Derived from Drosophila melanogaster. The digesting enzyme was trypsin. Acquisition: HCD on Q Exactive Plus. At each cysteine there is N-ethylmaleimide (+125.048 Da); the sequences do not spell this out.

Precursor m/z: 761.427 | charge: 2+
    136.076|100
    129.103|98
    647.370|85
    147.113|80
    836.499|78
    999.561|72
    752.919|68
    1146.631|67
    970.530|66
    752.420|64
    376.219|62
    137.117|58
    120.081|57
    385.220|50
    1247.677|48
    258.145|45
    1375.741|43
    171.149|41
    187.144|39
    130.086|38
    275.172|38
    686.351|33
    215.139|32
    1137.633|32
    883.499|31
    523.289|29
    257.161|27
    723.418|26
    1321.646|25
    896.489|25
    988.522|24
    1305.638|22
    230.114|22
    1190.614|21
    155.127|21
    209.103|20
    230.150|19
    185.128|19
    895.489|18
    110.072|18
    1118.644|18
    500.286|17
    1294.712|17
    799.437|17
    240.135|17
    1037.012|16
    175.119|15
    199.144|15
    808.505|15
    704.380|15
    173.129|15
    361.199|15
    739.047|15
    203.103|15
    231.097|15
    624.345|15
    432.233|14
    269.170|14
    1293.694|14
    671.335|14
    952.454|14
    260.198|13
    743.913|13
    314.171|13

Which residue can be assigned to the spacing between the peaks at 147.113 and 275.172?
Subtraction gives 128.059, which matches the residue mass of glutamine (Q) (128.059).

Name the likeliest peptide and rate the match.
IDRPAGIIYFTQK [99%]

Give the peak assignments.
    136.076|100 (immonium Y)
    129.103|98 (y1-H2O+)
    647.370|85 (y11++)
    147.113|80 (y1+)
    836.499|78 (b8+)
    999.561|72 (b9+)
    752.919|68 (parent-NH3++)
    1146.631|67 (b10+)
    970.530|66 (?)
    752.420|64 (parent-H2O++)
    376.219|62 (y3+)
    137.117|58 (?)
    120.081|57 (immonium F)
    385.220|50 (b3+)
    1247.677|48 (b11+)
    258.145|45 (y2-NH3+)
    1375.741|43 (b12+)
    171.149|41 (?)
    187.144|39 (?)
    130.086|38 (y1-NH3+)
    275.172|38 (y2+)
    686.351|33 (y5+)
    215.139|32 (?)
    1137.633|32 (y10+)
    883.499|31 (?)
    523.289|29 (y4+)
    257.161|27 (y2-H2O+)
    723.418|26 (b7+)
    1321.646|25 (?)
    896.489|25 (?)
    988.522|24 (?)
    1305.638|22 (?)
    230.114|22 (internal-TQ)
    1190.614|21 (?)
    155.127|21 (?)
    209.103|20 (?)
    230.150|19 (?)
    185.128|19 (?)
    895.489|18 (y7-NH3+)
    110.072|18 (?)
    1118.644|18 (a10+)
    500.286|17 (b9++)
    1294.712|17 (?)
    799.437|17 (y6+)
    240.135|17 (?)
    1037.012|16 (?)
    175.119|15 (?)
    199.144|15 (?)
    808.505|15 (a8+)
    704.380|15 (?)
    173.129|15 (?)
    361.199|15 (?)
    739.047|15 (?)
    203.103|15 (?)
    231.097|15 (?)
    624.345|15 (b11++)
    432.233|14 (?)
    269.170|14 (?)
    1293.694|14 (?)
    671.335|14 (?)
    952.454|14 (?)
    260.198|13 (?)
    743.913|13 (?)
    314.171|13 (?)

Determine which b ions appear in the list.
b3, b7, b8, b9, b10, b11 and b12.

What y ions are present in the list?
y1, y2, y3, y4, y5, y6, y10 and y11.

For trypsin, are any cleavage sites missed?
None.

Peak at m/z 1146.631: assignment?
m/z 1146.631 is due to b10+, that is, the first 10 residues (IDRPAGIIYF), charge 1+.